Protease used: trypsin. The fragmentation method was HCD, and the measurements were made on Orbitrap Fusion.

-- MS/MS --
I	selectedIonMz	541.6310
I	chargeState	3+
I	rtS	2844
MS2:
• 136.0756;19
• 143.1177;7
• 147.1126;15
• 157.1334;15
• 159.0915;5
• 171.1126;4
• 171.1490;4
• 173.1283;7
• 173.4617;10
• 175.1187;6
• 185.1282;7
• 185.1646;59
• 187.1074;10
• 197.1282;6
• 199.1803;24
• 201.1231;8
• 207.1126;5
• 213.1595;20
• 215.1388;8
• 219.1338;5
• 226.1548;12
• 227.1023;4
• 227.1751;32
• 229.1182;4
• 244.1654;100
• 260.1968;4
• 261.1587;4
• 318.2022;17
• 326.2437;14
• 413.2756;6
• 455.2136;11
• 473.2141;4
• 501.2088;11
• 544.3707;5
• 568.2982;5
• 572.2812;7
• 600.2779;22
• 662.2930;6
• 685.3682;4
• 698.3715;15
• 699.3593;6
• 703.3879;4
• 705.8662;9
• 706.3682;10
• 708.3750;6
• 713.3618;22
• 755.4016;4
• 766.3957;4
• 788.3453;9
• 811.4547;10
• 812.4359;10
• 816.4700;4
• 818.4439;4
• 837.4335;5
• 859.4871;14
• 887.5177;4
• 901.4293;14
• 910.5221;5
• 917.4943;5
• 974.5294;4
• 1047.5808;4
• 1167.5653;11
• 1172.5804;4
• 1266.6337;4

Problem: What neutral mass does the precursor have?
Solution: It is 1621.871 Da, since (m/z − 1.00728) × 3 gives that value.

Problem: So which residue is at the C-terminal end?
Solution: Lysine [K].

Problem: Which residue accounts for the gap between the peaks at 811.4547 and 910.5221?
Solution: The interval measures 99.0674 and matches valine (V), residue mass 99.0684.

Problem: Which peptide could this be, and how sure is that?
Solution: IVAYEHVLPEIDPK [99%]

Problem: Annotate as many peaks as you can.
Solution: y2 = 244.1654, a2 = 185.1646, b6 = 713.3618, b2 = 213.1595, imm. Y = 136.0756, y6 = 698.3715, y1 = 147.1126, y2-H2O = 226.1548, int. AYEH = 501.2088, int. PEID = 455.2136, y12++ iso1 = 706.3682, y7 = 811.4547, b7 = 812.4359, y12++ = 705.8662, int. ID-CO = 201.1231, int. VA-CO = 143.1177, y8 = 910.5221, y13++ = 755.4016, int. VA = 171.1126, a6 = 685.3682, int. ID = 229.1182, int. PE = 227.1023, y9 = 1047.5808

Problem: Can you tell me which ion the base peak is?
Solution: The signal at m/z 244.1654 is annotated y2: the last 2 residues (PK), charge 1+.

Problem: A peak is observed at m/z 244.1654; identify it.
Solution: The ion at m/z 244.1654 is y2, corresponding to the last 2 residues (PK), charge 1+.

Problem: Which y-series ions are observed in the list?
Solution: y1, y2, y6, y7, y8, y9, y12 and y13.

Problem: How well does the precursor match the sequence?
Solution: The mass error is -0.2 ppm, as the calculated m/z is 541.6311.